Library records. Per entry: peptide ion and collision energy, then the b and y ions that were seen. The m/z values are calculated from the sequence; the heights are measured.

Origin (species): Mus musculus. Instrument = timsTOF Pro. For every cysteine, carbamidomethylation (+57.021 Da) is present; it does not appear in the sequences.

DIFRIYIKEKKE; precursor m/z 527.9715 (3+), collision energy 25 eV
331.198 36 y5^2
376.187 49 b3
387.740 65 y6^2
404.250 30 y3
404.721 16 b6^2
469.271 49 y7^2
532.288 85 b4
533.293 56 y4
603.864 30 y9^2
645.372 72 b5
653.880 69 b10^2
661.388 30 y5
677.398 100 y10^2
717.927 78 b11^2
774.472 6 y6
808.435 43 b6
921.519 56 b7
1049.614 25 b8
1050.619 44 y8

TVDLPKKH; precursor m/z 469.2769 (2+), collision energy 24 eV
316.150 9 b3
412.267 100 y3
509.319 51 y4
622.404 34 y5
737.430 50 y6
782.477 57 b7
836.499 47 y7

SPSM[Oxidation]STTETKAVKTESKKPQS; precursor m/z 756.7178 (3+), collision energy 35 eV
402.217 100 y7^2
419.159 44 b4
452.740 71 y8^2
587.351 49 y5
674.383 63 y6
682.840 71 b13^2
716.412 64 y13^2
780.933 60 y14^2
803.426 23 y7
841.401 66 b16^2
904.473 70 y8
905.449 49 b17^2
925.497 93 y17^2
969.496 41 b18^2
1042.531 65 y19^2

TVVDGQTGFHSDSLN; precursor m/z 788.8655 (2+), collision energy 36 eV
300.192 72 b3
600.299 63 b6
672.295 41 y6
701.346 100 b7
758.368 38 b8
819.363 39 y7
876.385 63 y8
905.436 46 b9
977.432 56 y9

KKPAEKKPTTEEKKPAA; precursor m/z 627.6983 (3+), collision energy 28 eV
405.763 63 b7^2
514.335 19 y5
536.288 65 y10^2
554.330 30 b5
555.338 46 b10^2
682.425 44 b6
684.380 52 b12^2
748.428 65 b13^2
764.422 38 y14^2
810.520 37 b7
812.475 45 b14^2
812.949 100 y15^2
876.996 35 y16^2
974.515 56 y9
1071.568 46 y10

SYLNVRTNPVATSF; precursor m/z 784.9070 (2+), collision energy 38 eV
354.166 93 y3
364.187 63 b3
425.203 100 y4
478.230 72 b4
524.271 55 y5
577.298 68 b5
834.447 28 b7
836.415 41 y8
948.490 88 b8
992.516 27 y9

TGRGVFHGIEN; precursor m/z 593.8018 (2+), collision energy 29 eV
315.178 100 b3
372.199 95 b4
375.187 76 y3
432.209 82 y4
471.267 66 b5
569.268 77 y5
618.336 79 b6
716.336 73 y6
755.395 76 b7
812.416 55 b8
925.500 76 b9

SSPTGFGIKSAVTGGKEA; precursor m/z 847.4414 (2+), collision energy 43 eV
404.214 100 y4
461.235 13 y5
562.283 70 y6
577.262 75 b6
634.283 30 b7
747.367 81 b8
819.421 38 y9
875.462 81 b9
1033.531 16 b11

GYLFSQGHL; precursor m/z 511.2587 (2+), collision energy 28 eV
334.176 56 b3
454.241 69 y4
481.245 23 b4
541.273 100 y5
688.341 89 y6
801.425 23 y7

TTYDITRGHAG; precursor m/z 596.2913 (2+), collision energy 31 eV
366.166 67 b3
481.193 49 b4
497.258 62 y5
594.277 44 b5
598.306 67 y6
711.390 100 y7
826.417 68 y8
851.426 53 b7
908.447 50 b8
989.480 49 y9
1045.506 26 b9

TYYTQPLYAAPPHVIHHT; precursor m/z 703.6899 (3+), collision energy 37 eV
394.183 74 y3
606.336 68 y5
657.288 43 b5
726.891 90 y13^2
840.448 34 y7
841.444 100 y15^2
922.976 47 y16^2
937.500 68 y8
1008.537 19 y9
1079.574 65 y10